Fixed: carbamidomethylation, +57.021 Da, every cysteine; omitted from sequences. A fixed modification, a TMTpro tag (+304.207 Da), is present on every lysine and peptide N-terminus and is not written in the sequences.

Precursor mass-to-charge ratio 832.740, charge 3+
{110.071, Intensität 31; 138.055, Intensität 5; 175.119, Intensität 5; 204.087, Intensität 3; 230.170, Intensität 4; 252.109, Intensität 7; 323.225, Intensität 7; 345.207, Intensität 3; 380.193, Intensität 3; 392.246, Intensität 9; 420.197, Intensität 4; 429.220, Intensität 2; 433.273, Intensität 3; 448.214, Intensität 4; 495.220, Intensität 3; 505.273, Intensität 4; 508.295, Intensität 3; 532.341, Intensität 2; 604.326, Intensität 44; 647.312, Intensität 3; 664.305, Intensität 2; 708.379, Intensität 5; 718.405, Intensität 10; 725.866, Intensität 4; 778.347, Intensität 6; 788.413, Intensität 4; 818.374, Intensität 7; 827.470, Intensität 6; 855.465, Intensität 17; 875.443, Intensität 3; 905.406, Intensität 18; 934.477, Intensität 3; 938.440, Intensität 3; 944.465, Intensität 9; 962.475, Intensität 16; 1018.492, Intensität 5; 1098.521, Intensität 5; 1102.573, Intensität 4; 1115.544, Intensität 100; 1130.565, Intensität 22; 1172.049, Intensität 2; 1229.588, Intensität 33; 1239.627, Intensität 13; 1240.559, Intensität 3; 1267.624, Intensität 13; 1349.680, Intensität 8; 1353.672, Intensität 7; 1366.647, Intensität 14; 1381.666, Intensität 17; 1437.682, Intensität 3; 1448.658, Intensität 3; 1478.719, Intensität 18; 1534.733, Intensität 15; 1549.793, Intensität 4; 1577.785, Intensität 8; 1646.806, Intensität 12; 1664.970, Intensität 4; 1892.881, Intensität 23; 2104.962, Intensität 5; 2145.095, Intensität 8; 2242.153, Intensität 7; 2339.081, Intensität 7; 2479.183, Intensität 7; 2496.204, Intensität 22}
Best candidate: SPDPSSSPAHNPLSGNAQGSER (confidence 99%)
Intensity explained: 75%; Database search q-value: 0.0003; Source protein: Mitogen-activated protein kinase kinase kinase 13 (Map3k13, F7FMK8); Position in protein: 751-772; Taxon: Rattus norvegicus; Precursor neutral mass: 2495.198 Da
Assignments: 1115.544 is y11 | 604.326 is b3 | 1229.588 is y12 | 110.071 is imm H | 1892.881 is y19 | 1130.565 is b9 | 2496.204 is parent | 1478.719 is b12 | 905.406 is y9 | 1381.666 is b11 | 962.475 is b7 | 1534.733 is y15 | 1366.647 is y13 | 1239.627 is a10 | 1267.624 is b10 | 392.246 is b1 | 944.465 is b7-18 | 1353.672 is a11 | 818.374 is y8 | 252.109 is int. HN | 1018.492 is y10 | 2104.962 is y21 | 1098.521 is y11-17 | 175.119 is y1 | 420.197 is int. PAHN | 1102.573 is a9 | 448.214 is y4 | 788.413 is b5 | 1437.682 is y14 | 875.443 is b6 | 934.477 is a7 | 938.440 is y19-17^2+ | 647.312 is y6

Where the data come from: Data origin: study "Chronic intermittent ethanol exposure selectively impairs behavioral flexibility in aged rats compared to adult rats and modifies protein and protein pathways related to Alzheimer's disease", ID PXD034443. The sample analysed here came from Rattus norvegicus. Recorded for this sample: material: hippocampus; time: young adult (8 weeks old at start); tmt mix: ethanol gavage and water gavage rats; fraction: 15. Proteolytic enzyme: trypsin. The mass spectrometer used for acquisition was Q Exactive HF.